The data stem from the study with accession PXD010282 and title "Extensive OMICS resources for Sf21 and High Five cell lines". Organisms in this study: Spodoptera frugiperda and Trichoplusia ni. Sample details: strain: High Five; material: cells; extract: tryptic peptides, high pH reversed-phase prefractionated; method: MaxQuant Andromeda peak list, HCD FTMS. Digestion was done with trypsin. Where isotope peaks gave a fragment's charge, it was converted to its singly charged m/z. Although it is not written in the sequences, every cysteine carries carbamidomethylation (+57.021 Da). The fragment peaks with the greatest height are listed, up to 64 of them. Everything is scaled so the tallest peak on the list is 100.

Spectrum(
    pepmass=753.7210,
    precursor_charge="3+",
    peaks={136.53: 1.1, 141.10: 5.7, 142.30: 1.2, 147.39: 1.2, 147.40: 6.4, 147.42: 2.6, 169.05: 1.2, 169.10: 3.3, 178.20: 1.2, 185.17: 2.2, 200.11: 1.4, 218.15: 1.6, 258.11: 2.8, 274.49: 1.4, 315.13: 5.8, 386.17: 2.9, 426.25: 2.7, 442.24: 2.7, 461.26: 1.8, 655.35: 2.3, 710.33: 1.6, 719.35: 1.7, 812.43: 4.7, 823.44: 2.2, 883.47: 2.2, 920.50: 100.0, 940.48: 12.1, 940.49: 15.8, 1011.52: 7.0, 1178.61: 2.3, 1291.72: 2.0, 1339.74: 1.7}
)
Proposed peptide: LVTGAGGAGGAAGAADAAPAPGATPGPR
Probability: 0.90
Alternative assignments: n/a
Mods: none; Chemical formula: C95H155N31O33; Calculated monoisotopic mass: 2258.1404 Da; Mass error: +0.4 ppm; Matched intensity: 75%; Bond coverage: 8 of 27; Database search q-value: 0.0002; Protein match: Uncharacterized protein LOC113494765 (LOC113494765, A0A7E5VL08); Position in protein: 287-314; Organism: Trichoplusia ni; Neutral mass: 2258.141 Da; Stretches of unproven order: L1-A11, A15-A18, A20-P21, G22-T24, P25-R28
Fragment annotation: y4 426.25, y7 655.35, y9 823.44, y10 920.50, b11 812.43, b12 883.47, b13 940.48, b14 1011.52, a2 185.17, int. AP-CO 141.10, int. AP 169.10, int. AAD 258.11, int. GAAD 315.13